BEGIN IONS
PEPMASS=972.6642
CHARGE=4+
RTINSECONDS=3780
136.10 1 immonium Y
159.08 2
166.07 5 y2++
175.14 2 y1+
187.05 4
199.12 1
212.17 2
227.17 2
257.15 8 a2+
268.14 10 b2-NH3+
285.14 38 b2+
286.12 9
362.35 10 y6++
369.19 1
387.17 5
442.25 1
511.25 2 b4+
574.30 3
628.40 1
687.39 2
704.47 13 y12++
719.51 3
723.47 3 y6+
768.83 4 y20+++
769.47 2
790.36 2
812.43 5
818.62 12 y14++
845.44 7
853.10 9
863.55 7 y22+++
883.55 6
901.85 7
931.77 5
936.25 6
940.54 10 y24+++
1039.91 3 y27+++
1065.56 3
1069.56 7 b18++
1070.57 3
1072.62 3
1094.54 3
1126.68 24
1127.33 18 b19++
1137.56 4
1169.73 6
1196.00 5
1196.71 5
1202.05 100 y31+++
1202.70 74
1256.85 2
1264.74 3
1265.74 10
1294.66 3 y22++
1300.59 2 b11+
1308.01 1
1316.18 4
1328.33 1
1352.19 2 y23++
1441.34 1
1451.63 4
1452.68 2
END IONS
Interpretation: FHPEPYGLEDDQRSMGYDDLDYGMMSDYGTARR
Estimated probability: 0.99
PTMs: none
Precursor mass error: -0.5 ppm
Backbone bonds with an ion: 13 of 32
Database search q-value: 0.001
Precursor neutral mass: 3886.628 Da
Order not shown by the fragments: F1-H2, P3-E4, P5-Y6, G7-E9, Q12-R13, S14-D18, L20-D21, Y22-D27, Y28-A31

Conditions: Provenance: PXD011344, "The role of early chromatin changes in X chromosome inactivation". Sample origin: Mus musculus. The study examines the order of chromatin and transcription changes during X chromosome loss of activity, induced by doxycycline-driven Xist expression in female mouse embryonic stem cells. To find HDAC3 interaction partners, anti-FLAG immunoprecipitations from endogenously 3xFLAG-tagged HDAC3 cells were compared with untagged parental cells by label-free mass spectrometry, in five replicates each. The sample: strain: TX1072 female embryonic stem cell line or derived clone; material: embryonic stem cell nuclear extract; extract: anti-FLAG immunoprecipitation, on-bead digest. Proteolysis was carried out with trypsin. Instrument: Orbitrap Fusion; fragmentation: HCD. Fragments were measured at unit resolution, so match them within 0.5 m/z.